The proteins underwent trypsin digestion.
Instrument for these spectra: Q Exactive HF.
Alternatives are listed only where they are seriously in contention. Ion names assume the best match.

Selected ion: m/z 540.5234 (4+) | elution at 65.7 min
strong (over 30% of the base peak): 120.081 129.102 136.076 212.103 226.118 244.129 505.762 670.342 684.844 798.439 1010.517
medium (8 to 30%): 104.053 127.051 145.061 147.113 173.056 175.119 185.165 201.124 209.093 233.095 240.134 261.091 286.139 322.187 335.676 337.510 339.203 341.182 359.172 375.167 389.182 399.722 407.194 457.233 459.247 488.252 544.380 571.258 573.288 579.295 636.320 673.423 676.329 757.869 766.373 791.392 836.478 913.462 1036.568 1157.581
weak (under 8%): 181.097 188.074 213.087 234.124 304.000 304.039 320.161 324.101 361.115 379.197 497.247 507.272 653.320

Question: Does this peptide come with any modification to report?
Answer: No, none.

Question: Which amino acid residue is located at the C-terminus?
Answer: Arginine, i.e. R.

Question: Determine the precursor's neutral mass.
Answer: 2158.064 Da = 4 × (m/z − 1.00728).

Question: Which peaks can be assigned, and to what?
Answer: y1 (175.119), y2 (322.187), y3 (459.247), y4 (573.288), y5 (670.342), y5(2+) (335.676), y6 (798.439), y6(2+) (399.722), y7 (913.462), y7(2+) (457.233), y8 (1010.517), y8(2+) (505.762), y8(3+) (337.510), y9 (1157.581), y9(2+) (579.295), y10(2+) (636.320), y11(2+) (684.844), y12(2+) (766.373), b2 (173.056), b3 (286.139), b7 (791.392), b13(3+) (497.247), y5-17 (653.320), y11-17(2+) (676.329), y12-17(2+) (757.869), a2 (145.061), int(PN) (212.103), int(PD) (213.087), int(DK) (244.129), int(PDK) (341.182), int(PNF) (359.172), int(YPN) (375.167), int(DKY) (407.194), int(FPDK) (488.252), F immonium (120.081), Y immonium (136.076)

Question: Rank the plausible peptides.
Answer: GDLVDKYPNFPDKPNHFR (99%)

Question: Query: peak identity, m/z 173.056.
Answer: m/z 173.056 = b2; the first 2 residues (GD), charge 1+.

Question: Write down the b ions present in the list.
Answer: b2, b3, b7 and b13.

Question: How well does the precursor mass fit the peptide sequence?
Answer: Referenced to the computed m/z of 540.5222, the error is +2.3 ppm.